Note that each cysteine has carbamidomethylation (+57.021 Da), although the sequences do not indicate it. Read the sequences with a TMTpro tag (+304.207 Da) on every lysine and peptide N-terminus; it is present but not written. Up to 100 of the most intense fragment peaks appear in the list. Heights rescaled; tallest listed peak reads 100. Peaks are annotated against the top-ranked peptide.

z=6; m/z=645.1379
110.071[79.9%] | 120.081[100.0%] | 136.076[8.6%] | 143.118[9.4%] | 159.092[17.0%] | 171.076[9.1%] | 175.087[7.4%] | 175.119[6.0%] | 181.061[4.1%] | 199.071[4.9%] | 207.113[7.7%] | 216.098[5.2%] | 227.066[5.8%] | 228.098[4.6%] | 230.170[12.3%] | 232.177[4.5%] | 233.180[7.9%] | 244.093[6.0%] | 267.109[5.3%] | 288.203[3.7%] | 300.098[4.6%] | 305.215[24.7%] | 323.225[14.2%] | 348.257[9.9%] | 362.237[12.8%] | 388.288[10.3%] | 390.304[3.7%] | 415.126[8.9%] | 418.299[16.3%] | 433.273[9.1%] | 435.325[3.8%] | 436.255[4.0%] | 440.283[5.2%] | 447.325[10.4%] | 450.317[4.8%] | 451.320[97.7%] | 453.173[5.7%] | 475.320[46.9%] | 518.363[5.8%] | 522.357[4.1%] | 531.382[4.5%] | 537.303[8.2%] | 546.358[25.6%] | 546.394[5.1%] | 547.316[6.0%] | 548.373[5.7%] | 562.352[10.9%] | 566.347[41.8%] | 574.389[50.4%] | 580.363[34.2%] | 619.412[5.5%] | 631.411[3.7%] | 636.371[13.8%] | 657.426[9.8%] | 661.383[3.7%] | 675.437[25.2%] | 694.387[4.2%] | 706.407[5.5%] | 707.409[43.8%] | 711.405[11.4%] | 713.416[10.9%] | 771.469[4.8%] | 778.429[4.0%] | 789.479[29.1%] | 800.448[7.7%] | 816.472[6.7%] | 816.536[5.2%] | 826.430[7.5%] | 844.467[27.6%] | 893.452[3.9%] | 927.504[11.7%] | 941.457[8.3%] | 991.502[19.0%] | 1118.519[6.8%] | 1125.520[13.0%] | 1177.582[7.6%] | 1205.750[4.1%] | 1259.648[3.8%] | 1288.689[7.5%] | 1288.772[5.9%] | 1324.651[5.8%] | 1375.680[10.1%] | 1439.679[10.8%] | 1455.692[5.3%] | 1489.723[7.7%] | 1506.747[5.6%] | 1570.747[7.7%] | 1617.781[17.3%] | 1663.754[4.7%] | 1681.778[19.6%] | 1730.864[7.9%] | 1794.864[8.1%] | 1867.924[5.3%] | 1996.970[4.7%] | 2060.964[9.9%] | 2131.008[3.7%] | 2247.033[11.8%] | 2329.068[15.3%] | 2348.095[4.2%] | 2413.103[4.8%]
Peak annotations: 451.320 y1; 566.347 y2; 713.416 y3; 800.448 y4; 436.255 b1; 537.303 b2; 636.371 b3; 707.409 b4; 844.467 b5; 991.502 b6; 1177.582 b7; 1324.651 b8; 1439.679 b9; 1681.778 b11; 1794.864 b12; 2060.964 b14; 2247.033 b16; 2348.095 b17; 927.504 b6-CH4SO; 1375.680 b9-CH4SO; 1489.723 b10-CH4SO; 1617.781 b11-CH4SO; 1730.864 b12-CH4SO; 1867.924 b13-CH4SO; 1996.970 b14-CH4SO; 816.472 a5; 216.098 internal QS; 244.093 internal DQ; 267.109 internal HE; 453.173 internal HEAD; 110.071 Imm-H; 120.081 Imm-F; 159.092 Imm-W; 305.215 whole tag
Shortlist:
1) MTVAHM(ox)WFDNQIHEADTTEDQSGTSFDK 99%
Molecular formula: C154[13C]14H251N39[15N]4O57S2; Calculated monoisotopic mass: 3864.7856 Da; Error: -0.5 ppm; Intensity explained: 51%; Bond coverage: 18 of 27; Species: Rattus norvegicus; Neutral mass: 3864.784 Da; Order not shown by the fragments: N10-Q11, H13-E14, A15-D16, T18-T24

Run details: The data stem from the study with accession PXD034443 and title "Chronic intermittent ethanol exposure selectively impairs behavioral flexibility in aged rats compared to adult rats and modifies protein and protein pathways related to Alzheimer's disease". The sample analysed here came from Rattus norvegicus. The sample: material: hippocampus; time: aged (70 weeks old at start); tmt mix: ethanol gavage and water gavage rats; fraction: 1. The digestion used trypsin. Run on Q Exactive HF.